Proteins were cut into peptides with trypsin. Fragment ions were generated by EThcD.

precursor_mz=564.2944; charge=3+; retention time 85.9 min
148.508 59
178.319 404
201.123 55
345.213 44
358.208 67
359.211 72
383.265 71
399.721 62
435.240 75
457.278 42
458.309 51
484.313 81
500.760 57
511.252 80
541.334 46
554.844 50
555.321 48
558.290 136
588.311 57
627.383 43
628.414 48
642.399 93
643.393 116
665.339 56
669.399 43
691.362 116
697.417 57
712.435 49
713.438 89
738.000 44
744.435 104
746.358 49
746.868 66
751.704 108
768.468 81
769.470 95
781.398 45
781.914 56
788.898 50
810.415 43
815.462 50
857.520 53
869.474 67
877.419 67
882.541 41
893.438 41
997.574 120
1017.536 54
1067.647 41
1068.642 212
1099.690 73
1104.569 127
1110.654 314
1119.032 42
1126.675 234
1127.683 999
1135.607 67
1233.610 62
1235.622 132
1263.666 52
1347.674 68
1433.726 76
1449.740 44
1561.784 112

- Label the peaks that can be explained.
  y6 at 691.362, y8 at 893.438, y9++ at 511.252, y11 at 1235.622, y13++ at 746.868, z5 at 588.311, z8 at 877.419, z12 at 1347.674, b8 at 869.474, c3 at 345.213, c7 at 815.462, c9 at 1017.536, c10 at 1104.569, c11 at 1233.610, c13 at 1433.726, c14 at 1561.784, y4-H2O at 457.278, precursor-H2O+++ at 558.290

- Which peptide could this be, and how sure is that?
  #1 VVEQTIQAMSELSQK, almost certain

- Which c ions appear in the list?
  c3, c7, c9, c10, c11, c13 and c14.